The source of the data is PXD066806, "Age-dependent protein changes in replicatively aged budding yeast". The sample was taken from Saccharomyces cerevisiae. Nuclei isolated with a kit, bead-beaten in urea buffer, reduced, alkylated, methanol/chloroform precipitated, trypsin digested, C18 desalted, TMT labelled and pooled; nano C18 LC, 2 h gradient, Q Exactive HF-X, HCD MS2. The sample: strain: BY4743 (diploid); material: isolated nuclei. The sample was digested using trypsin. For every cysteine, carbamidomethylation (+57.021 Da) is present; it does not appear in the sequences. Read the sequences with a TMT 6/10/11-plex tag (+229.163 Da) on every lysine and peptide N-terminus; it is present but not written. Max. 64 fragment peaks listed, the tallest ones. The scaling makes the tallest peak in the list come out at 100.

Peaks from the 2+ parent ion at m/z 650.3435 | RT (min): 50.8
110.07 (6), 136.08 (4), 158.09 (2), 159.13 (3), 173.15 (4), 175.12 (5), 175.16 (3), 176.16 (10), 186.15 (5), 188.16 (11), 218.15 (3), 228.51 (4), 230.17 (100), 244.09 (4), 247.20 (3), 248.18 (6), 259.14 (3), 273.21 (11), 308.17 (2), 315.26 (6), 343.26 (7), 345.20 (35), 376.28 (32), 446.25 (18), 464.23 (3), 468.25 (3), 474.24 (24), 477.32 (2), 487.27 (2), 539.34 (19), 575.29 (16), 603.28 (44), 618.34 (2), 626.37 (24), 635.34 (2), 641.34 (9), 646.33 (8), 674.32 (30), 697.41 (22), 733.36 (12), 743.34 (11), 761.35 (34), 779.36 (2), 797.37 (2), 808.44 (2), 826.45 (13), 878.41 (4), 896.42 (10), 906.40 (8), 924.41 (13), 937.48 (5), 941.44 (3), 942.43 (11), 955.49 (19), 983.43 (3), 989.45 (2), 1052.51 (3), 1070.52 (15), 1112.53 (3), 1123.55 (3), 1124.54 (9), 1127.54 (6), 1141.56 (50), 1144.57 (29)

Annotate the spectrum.
136.08 (Y immonium); 230.17 (intact tag); 345.20 (b1); 376.28 (y1); 446.25 (a2); 474.24 (b2); 539.34 (y2); 575.29 (a3); 603.28 (b3); 626.37 (y3); 641.34 (parent-H2O^2); 646.33 (a4); 674.32 (b4); 697.41 (y4); 733.36 (a5); 743.34 (b5-H2O); 761.35 (b5); 808.44 (y5-H2O); 826.45 (y5); 896.42 (a6); 906.40 (b6-H2O); 924.41 (b6); 937.48 (y6-H2O); 955.49 (y6)

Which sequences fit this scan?
DEEASYK 99%

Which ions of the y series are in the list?
y1, y2, y3, y4, y5 and y6.

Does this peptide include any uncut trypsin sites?
Zero.

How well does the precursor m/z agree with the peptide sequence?
Theoretical m/z 650.3453; mass error -2.7 ppm.

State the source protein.
Small ribosomal subunit protein eS4B (RPS4B, P0CX36), residues 116 to 122.